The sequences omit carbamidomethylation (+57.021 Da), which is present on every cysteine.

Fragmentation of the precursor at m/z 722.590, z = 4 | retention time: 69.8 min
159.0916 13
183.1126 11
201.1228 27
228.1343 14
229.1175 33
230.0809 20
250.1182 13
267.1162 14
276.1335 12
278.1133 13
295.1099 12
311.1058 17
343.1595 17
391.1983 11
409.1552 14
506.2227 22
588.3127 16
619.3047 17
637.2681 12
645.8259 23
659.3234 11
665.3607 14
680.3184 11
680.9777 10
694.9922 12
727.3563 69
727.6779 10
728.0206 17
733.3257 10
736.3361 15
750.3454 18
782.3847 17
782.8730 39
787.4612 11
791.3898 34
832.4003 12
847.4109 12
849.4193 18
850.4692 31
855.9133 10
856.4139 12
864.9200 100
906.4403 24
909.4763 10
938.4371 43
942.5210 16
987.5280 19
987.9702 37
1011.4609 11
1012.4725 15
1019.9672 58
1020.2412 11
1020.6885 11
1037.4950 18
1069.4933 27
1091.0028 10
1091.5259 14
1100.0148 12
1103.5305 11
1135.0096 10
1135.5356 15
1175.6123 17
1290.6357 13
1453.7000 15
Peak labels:
- y(6), 665.3607
- y(8), 850.4692
- y(9), 987.5280
- y(11), 1175.6123
- y(11)++, 588.3127
- y(12), 1290.6357
- y(12)++, 645.8259
- y(13), 1453.7000
- y(13)++, 727.3563
- y(14)++, 791.3898
- y(15)++, 864.9200
- y(16)++, 938.4371
- y(17)++, 1019.9672
- y(17)+++, 680.3184
- y(18)++, 1069.4933
- y(19)++, 1135.0096
- b(2), 229.1175
- b(5), 619.3047
- b(6), 750.3454
- b(7), 849.4193
- b(8), 1012.4725
- y(14)-H2O++, 782.3847
- y(14)-NH3++, 782.8730
- y(15)-H2O++, 855.9133
- y(15)-NH3++, 856.4139
- y(16)-CH4SO++, 906.4403
- y(17)-CH4SO++, 987.9702
- y(17)-NH3++, 1011.4609
- y(18)-CH4SO++, 1037.4950
- b(6)-NH3, 733.3257
- b(7)-NH3, 832.4003
- a(2), 201.1228
- internal LN, 228.1343
- internal NY-CO, 250.1182
- internal YM-CO, 267.1162
- internal FQ, 276.1335
- internal NY, 278.1133
- internal YM, 295.1099
- internal YM(+15.99), 311.1058
- internal DLN, 343.1595
- internal LNY, 391.1983
- internal NYM, 409.1552
- internal DLNY, 506.2227
First choice: IDLNYMVYM(+15.99)FQYDSTHGKFNGTVK (99%)
Formula: C131H191N31O39S2; Bond coverage: 13 of 23; Stretches of unproven order: I1-D2, L3-Y5, S14-T15, G17-K18, F19-K24

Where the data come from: Material from Mus musculus was analysed. Sample conditions: material: tibialis anterior muscle (pooled); extract: diGly (K-ε-GG) ubiquitin remnant peptide enrichment. The digest was prepared with trypsin. Spectra were acquired by HCD fragmentation; the instrument was Orbitrap Fusion Lumos.